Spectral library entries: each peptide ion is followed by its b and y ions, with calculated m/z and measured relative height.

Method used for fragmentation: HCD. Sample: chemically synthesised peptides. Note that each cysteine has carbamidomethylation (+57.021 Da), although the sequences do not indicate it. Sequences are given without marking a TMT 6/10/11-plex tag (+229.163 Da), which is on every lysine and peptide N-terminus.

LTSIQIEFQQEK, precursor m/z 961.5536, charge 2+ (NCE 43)
mz:343.2543 | height:719 | ann:b1
mz:376.2757 | height:669 | ann:y1
mz:444.3019 | height:559 | ann:b2
mz:505.3183 | height:260 | ann:y2
mz:531.3340 | height:999 | ann:b3
mz:633.3769 | height:200 | ann:y3
mz:644.4180 | height:529 | ann:b4
mz:761.4355 | height:130 | ann:y4
mz:772.4766 | height:969 | ann:b5
mz:885.5607 | height:220 | ann:b6
mz:908.5039 | height:150 | ann:y5
mz:1014.6033 | height:270 | ann:b7
mz:1037.5465 | height:130 | ann:y6

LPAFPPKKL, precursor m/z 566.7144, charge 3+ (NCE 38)
mz:343.2543 | height:829 | ann:b1
mz:440.3070 | height:20 | ann:b2
mz:472.3389 | height:60 | ann:y4^2
mz:489.3598 | height:50 | ann:y2
mz:511.3441 | height:160 | ann:b3
mz:520.8652 | height:999 | ann:y5^2
mz:594.3995 | height:230 | ann:y6^2
mz:605.3916 | height:20 | ann:b7^2
mz:629.9180 | height:60 | ann:y7^2
mz:658.4125 | height:190 | ann:b4
mz:678.4444 | height:959 | ann:y8^2
mz:846.6177 | height:20 | ann:y3
mz:943.6705 | height:110 | ann:y4
mz:1040.7233 | height:220 | ann:y5
mz:1187.7916 | height:10 | ann:y6

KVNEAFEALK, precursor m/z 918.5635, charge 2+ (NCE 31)
mz:376.2757 | height:999 | ann:y1
mz:489.3598 | height:410 | ann:y2
mz:500.8132 | height:20 | ann:b5^2
mz:560.3969 | height:659 | ann:y3
mz:574.3474 | height:30 | ann:b6^2
mz:587.4281 | height:669 | ann:b1
mz:638.8687 | height:170 | ann:b7^2
mz:674.3873 | height:340 | ann:b8^2
mz:686.4965 | height:270 | ann:b2
mz:689.4395 | height:190 | ann:y4
mz:730.9293 | height:180 | ann:b9^2
mz:800.5394 | height:180 | ann:b3
mz:836.5079 | height:210 | ann:y5
mz:907.5450 | height:390 | ann:y6
mz:929.5820 | height:400 | ann:b4
mz:1000.6191 | height:240 | ann:b5
mz:1036.5876 | height:160 | ann:y7
mz:1147.6876 | height:240 | ann:b6
mz:1150.6306 | height:360 | ann:y8
mz:1249.6990 | height:480 | ann:y9
mz:1276.7301 | height:649 | ann:b7
mz:1347.7672 | height:509 | ann:b8
mz:1460.8513 | height:549 | ann:b9

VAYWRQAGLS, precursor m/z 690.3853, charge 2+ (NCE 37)
mz:106.0499 | height:20 | ann:y1
mz:219.1339 | height:100 | ann:y2
mz:276.1554 | height:20 | ann:y3
mz:329.2386 | height:609 | ann:b1
mz:347.1925 | height:10 | ann:y4
mz:400.2757 | height:509 | ann:b2
mz:453.2634 | height:430 | ann:b5^2
mz:475.2511 | height:40 | ann:y5
mz:517.2927 | height:100 | ann:b6^2
mz:552.8112 | height:110 | ann:b7^2
mz:563.3391 | height:939 | ann:b3
mz:581.3220 | height:440 | ann:b8^2
mz:631.3522 | height:120 | ann:y6
mz:637.8640 | height:350 | ann:b9^2
mz:749.4184 | height:400 | ann:b4
mz:817.4315 | height:220 | ann:y7
mz:905.5195 | height:110 | ann:b5
mz:980.4948 | height:310 | ann:y8
mz:1051.5320 | height:999 | ann:y9
mz:1104.6152 | height:20 | ann:b7
mz:1161.6366 | height:110 | ann:b8

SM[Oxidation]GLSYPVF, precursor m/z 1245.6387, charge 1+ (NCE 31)
mz:265.1547 | height:35 | ann:y2
mz:317.2022 | height:175 | ann:b1
mz:362.2074 | height:140 | ann:y3
mz:464.2376 | height:105 | ann:b2
mz:521.2591 | height:140 | ann:b3
mz:525.2708 | height:88 | ann:y4
mz:634.3431 | height:421 | ann:b4
mz:721.3752 | height:981 | ann:b5
mz:884.4385 | height:999 | ann:b6
mz:981.4913 | height:53 | ann:b7
mz:1080.5597 | height:210 | ann:b8

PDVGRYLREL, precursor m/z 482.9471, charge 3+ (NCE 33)
mz:132.1019 | height:29 | ann:y1
mz:377.7241 | height:71 | ann:b5^2
mz:417.2456 | height:43 | ann:y3
mz:442.2499 | height:714 | ann:b2
mz:459.2558 | height:29 | ann:b6^2
mz:503.2956 | height:999 | ann:y8^2
mz:515.7978 | height:29 | ann:b7^2
mz:530.3297 | height:43 | ann:y4
mz:541.3184 | height:43 | ann:b3
mz:598.3398 | height:29 | ann:b4
mz:693.3930 | height:71 | ann:y5

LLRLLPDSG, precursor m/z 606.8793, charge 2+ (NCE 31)
mz:163.0713 | height:20 | ann:y2
mz:343.2543 | height:60 | ann:b1
mz:363.2654 | height:10 | ann:b4^2
mz:375.1510 | height:190 | ann:y4
mz:419.8074 | height:110 | ann:b5^2
mz:468.3338 | height:30 | ann:b6^2
mz:488.2351 | height:20 | ann:y5
mz:525.8473 | height:999 | ann:b7^2
mz:569.3633 | height:70 | ann:b8^2
mz:612.4395 | height:20 | ann:b3
mz:838.6076 | height:60 | ann:b5
mz:870.5043 | height:30 | ann:y8

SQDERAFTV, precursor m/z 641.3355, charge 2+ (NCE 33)
mz:118.0863 | height:20 | ann:y1
mz:219.1339 | height:150 | ann:y2
mz:317.2022 | height:70 | ann:b1
mz:366.2024 | height:20 | ann:y3
mz:423.2194 | height:190 | ann:b5^2
mz:445.2608 | height:40 | ann:b2
mz:458.7379 | height:60 | ann:b6^2
mz:532.2722 | height:110 | ann:b7^2
mz:560.2878 | height:999 | ann:b3
mz:582.7960 | height:160 | ann:b8^2
mz:593.3406 | height:90 | ann:y5
mz:689.3303 | height:70 | ann:b4
mz:722.3832 | height:599 | ann:y6
mz:837.4101 | height:20 | ann:y7
mz:965.4687 | height:20 | ann:y8

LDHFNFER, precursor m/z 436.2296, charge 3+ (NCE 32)
mz:175.1190 | height:190 | ann:y1
mz:298.1737 | height:290 | ann:b3^2
mz:304.1616 | height:50 | ann:y2
mz:343.2543 | height:60 | ann:b1
mz:356.6743 | height:10 | ann:y5^2
mz:371.7079 | height:40 | ann:b4^2
mz:425.2037 | height:40 | ann:y6^2
mz:428.7294 | height:110 | ann:b5^2
mz:451.2299 | height:200 | ann:y3
mz:458.2812 | height:999 | ann:b2
mz:482.7172 | height:10 | ann:y7^2
mz:502.2636 | height:20 | ann:b6^2
mz:565.2729 | height:569 | ann:y4
mz:566.7849 | height:10 | ann:b7^2
mz:595.3401 | height:440 | ann:b3
mz:712.3413 | height:360 | ann:y5
mz:849.4002 | height:10 | ann:y6
mz:964.4272 | height:10 | ann:y7